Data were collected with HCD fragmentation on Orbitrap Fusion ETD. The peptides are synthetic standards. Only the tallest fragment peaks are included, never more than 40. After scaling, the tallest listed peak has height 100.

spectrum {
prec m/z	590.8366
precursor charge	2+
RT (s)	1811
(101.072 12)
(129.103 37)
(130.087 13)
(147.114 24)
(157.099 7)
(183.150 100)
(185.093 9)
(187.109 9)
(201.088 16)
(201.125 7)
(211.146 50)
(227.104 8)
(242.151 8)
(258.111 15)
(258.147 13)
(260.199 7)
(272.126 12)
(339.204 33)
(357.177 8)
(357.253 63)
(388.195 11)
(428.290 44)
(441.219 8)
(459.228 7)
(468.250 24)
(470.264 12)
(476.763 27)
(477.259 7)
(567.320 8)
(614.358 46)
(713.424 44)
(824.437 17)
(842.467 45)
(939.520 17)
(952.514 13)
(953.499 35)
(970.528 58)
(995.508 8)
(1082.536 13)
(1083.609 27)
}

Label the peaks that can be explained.
y(1) +K 147.114; y(2) +L 260.199; y(3) +P 357.253; y(4) +A 428.290; y(6) +GE 614.358; y(7) +V 713.424; y(8) +E 842.467; y(9) +P 939.520; y(9)^2 470.264; b(2) +LQ 242.151; b(3) +P 339.204; b(4) +E 468.250; b(5) +V 567.320; y(1)-H2O 129.103; y(1)-NH3 130.087; int(VG) 157.099; int(PL-CO) 183.150; int(EA) 201.088; int(PL) 211.146; int(PE) 227.104; int(GEA) 258.111; int(VGEA) 357.177; imm(Q) 101.072

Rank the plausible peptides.
- LQPEVGEAPLK [99%]

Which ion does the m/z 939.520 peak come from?
m/z 939.520: y(9), the last 9 residues (PEVGEAPLK), charge 1+.

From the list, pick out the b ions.
b2, b3, b4 and b5.

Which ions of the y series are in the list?
y1, y2, y3, y4, y6, y7, y8 and y9.

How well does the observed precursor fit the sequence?
Referenced to the computed m/z of 590.8322, the error is +7.4 ppm.